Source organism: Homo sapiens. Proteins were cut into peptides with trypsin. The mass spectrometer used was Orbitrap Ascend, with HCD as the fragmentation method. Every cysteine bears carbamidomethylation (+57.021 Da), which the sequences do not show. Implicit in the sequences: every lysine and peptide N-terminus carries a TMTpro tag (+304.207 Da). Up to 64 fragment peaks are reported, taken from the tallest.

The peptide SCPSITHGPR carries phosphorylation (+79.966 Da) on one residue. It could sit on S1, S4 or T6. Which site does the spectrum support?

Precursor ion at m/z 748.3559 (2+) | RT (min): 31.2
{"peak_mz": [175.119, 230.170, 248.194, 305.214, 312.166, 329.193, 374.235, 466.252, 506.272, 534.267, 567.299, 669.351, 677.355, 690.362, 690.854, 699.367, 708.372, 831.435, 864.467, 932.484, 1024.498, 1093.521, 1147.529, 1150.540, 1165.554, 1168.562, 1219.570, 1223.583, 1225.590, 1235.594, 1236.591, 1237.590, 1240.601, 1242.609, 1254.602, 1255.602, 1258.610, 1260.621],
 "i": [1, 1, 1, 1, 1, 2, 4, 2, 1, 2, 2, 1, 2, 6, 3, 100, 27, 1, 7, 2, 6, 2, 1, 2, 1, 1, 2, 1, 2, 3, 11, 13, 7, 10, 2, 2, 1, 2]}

The answer is S1, corresponding to S[+79.9663]CPSITHGPR. Ion(s) y(8) at 864.467 and y(9) at 1024.498: match for S1, no match for S4. y(5) at 567.299, y(8) at 864.467 and y(9) at 1024.498 will fit S1 but will not fit T6.

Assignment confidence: 0.99
Ions assigned: y(1) (175.119) | tag ion (305.214) | y(3)-NH3 (312.166) | y(3) (329.193) | y(4) (466.252) | b(2)-H3PO4 (534.267) | y(5) (567.299) | precursor-H3PO4++ (699.367) | b(5)-H3PO4 (831.435) | y(8) (864.467) | b(6)-H3PO4 (932.484) | y(9) (1024.498)